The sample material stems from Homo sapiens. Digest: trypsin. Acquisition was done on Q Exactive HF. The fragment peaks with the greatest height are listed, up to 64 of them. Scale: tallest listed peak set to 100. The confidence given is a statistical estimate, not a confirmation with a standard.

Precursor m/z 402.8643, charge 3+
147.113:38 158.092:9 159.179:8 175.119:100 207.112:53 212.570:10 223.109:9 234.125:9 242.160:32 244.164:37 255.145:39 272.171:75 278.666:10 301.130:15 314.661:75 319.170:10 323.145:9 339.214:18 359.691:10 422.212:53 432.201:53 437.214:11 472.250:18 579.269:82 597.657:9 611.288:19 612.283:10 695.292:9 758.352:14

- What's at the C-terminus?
  It is arginine (R).

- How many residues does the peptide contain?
  Length: 9 residues.

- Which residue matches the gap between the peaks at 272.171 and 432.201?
  A difference of 160.030 is observed; it matches cysteine (C) with carbamidomethylation, residue mass 160.031.

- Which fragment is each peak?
  y1-NH3 158.09
y1 175.12
y2-NH3 255.15
y2 272.17
b5 2+ 314.66
y3 432.20
y4 579.27
b5-NH3 611.29
b6-NH3 758.35

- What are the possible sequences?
  ARREDFC[Carbamidomethyl]PR (confidence 99%)

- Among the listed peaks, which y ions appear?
  y1, y2, y3 and y4.

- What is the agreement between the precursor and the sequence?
  Expected m/z 402.8647; deviation -1.1 ppm.